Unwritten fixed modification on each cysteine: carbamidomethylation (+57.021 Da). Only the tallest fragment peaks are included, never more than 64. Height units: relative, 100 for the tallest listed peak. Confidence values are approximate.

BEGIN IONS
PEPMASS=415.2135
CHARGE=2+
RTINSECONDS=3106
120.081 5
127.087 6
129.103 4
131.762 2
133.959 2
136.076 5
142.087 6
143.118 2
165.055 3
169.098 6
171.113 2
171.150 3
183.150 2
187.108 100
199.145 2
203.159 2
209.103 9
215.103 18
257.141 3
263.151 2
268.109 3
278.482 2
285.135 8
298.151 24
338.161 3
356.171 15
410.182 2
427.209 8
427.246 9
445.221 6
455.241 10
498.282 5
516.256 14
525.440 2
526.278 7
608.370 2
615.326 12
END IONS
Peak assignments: immonium F 120.081, internal-VA-CO 143.118, internal-VA 171.113, internal-VV-CO 171.150, a2 187.108, internal-VV 199.145, internal-HA 209.103, b2 215.103, internal-FH-CO 257.141, internal-FH 285.135, y3 298.151, internal-AFH 356.171, y4-H2O 427.209, y4 445.221, internal-VAFH 455.241, y5 516.256, y6 615.326
ID: DVVAFHAA (confidence 0.99)
PTMs: none; Elemental formula: C38H56N10O11; Monoisotopic mass: 828.4130 Da; Precursor error: -0.7 ppm; Matched intensity: 77%; Bond coverage: 4 of 7; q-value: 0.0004; Protein: Uncharacterized protein LOC113496134 (LOC113496134, A0A7E5VRY9); Measured neutral mass: 828.412 Da

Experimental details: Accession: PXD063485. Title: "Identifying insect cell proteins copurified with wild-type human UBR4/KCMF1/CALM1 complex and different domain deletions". The sample analysed here came from Trichoplusia ni. The digestion used Asp-N. The instrument was Orbitrap Exploris 480, and the fragmentation method was HCD.